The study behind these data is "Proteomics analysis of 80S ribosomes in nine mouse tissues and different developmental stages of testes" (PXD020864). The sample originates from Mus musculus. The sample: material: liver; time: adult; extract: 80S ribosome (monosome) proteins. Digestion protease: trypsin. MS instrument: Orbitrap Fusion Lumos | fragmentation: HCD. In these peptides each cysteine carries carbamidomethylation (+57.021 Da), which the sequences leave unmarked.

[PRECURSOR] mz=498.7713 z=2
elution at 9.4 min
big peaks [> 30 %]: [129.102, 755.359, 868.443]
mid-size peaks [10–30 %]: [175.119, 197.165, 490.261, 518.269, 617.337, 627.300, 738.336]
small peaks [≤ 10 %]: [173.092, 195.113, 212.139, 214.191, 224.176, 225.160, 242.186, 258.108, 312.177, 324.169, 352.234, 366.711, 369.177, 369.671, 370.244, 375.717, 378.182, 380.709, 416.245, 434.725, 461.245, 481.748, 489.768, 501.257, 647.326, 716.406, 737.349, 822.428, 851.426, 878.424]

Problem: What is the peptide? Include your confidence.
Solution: KIQEWHR
Match probability: 0.99

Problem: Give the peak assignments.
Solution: y1 (175.119); a2 (214.191); b2-H2O (224.176); b2-NH3 (225.160); b2 (242.186); QE internal (258.108); y2 (312.177); b3-H2O (352.234); y5-H2O²⁺ (369.177); y5-NH3²⁺ (369.671); b3 (370.244); y5²⁺ (378.182); y6²⁺ (434.725); precursor-H2O²⁺ (489.768); precursor-NH3²⁺ (490.261); y4 (627.300); y5-H2O (737.349); y5-NH3 (738.336); y5 (755.359); b6 (822.428); y6 (868.443)